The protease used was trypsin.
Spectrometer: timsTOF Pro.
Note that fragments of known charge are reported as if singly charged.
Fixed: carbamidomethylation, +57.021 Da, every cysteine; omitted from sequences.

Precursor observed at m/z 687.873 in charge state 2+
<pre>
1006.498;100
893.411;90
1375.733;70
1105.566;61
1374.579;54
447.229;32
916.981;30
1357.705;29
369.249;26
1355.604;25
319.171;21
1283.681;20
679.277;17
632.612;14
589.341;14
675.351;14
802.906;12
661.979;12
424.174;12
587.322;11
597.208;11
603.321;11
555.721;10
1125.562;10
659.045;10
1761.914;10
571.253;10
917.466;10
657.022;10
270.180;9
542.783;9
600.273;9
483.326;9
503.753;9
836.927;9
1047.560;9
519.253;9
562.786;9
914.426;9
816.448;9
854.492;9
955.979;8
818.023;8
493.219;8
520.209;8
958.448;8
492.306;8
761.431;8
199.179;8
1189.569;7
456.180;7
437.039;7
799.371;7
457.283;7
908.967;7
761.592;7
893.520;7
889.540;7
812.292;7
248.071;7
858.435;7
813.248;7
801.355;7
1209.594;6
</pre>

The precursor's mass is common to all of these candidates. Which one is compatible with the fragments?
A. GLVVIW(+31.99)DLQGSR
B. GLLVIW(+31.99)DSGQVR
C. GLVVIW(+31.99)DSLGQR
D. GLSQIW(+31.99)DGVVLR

Option A: GLVVIW(+31.99)DLQGSR.

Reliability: fairly confident, 90%
Annotated peaks: 319.171 is y3 | 447.229 is y4 | 675.351 is y6 | 893.411 is y7 | 1006.498 is y8 | 503.753 is y8²⁺ | 1105.566 is y9 | 270.180 is b3 | 369.249 is b4